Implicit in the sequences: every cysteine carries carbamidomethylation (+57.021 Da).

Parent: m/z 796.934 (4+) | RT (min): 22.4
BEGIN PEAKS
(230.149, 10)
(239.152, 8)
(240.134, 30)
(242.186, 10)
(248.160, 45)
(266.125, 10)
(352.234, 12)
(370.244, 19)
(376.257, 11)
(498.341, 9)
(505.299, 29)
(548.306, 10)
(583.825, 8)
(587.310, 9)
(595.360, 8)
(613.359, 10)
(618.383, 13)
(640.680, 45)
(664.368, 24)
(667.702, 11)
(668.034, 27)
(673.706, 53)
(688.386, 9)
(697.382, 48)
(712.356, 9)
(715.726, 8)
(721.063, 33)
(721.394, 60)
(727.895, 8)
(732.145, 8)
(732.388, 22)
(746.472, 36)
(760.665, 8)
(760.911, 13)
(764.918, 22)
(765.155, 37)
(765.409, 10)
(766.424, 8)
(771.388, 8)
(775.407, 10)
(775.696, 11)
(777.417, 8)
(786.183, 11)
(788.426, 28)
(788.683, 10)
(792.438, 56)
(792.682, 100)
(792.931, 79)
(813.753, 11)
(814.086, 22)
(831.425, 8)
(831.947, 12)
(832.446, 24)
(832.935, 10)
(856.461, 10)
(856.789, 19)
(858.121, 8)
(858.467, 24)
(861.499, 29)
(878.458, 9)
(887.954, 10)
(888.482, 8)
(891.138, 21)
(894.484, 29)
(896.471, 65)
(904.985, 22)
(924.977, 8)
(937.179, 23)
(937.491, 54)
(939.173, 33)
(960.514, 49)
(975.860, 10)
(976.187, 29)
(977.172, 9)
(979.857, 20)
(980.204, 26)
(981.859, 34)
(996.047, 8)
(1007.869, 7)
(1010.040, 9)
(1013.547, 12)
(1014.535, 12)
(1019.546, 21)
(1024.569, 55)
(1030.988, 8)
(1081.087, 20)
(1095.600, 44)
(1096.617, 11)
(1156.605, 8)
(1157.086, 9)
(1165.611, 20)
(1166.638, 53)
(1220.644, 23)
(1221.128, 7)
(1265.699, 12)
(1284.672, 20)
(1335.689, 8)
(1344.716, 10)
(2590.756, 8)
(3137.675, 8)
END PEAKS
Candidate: KLQKDLEGLSQRHEEKVAAYDKLEKTK [99%]
Modifications: none
Calculated monoisotopic mass: 3183.7252 Da
Bond coverage: 19 of 26
Species: Homo sapiens
Precursor neutral mass: 3183.707 Da
Residues the ladder does not order: L6-E7, G8-E14
Matched peaks:
  792.682 parent-NH3++++
  792.931 parent-NH3++++ M+1
  896.471 b15++
  721.394 b19+++ M+1
  792.438 parent-H2O++++
  1024.569 y8
  1166.638 y10
  673.706 b17+++
  960.514 b16++
  697.382 b18+++
  640.680 b16+++
  248.160 y2
  1095.600 y9
  746.472 y6
  981.859 y25+++
  721.063 b19+++
  939.173 y24+++
  861.499 y7
  505.299 y4
  832.446 b14++ M+1
  937.179 b24+++
  814.086 b21+++ M+1
  764.918 y26++++
  1019.546 y26+++
  1165.611 y20++
  979.857 b25+++
  1081.087 b19++
  370.244 b3
  856.789 b22+++ M+1
  618.383 y5
  831.947 b14++
  1265.699 y11
  1013.547 b26+++
  352.234 b3-H2O
  376.257 y3
  813.753 b21+++
  613.359 b5
  775.407 b20+++
  230.149 y2-H2O
  887.954 b15-NH3++
  856.461 b22+++
  548.306 y9++
  242.186 b2
  498.341 b4
  1010.040 b17++
  777.417 y20+++
  1335.689 y23-NH3++
  1156.605 y20-H2O++
  583.825 y10++
  858.121 y22+++
  595.360 b5-H2O
  1221.128 y21-H2O++

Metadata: Species: Homo sapiens. Experimental condition: clinical group: rheumatoid arthritis; material: CD14+ monocytes; method: LC-MS/MS Q Exactive. Peptides were produced with trypsin as the protease. Fragmented using HCD.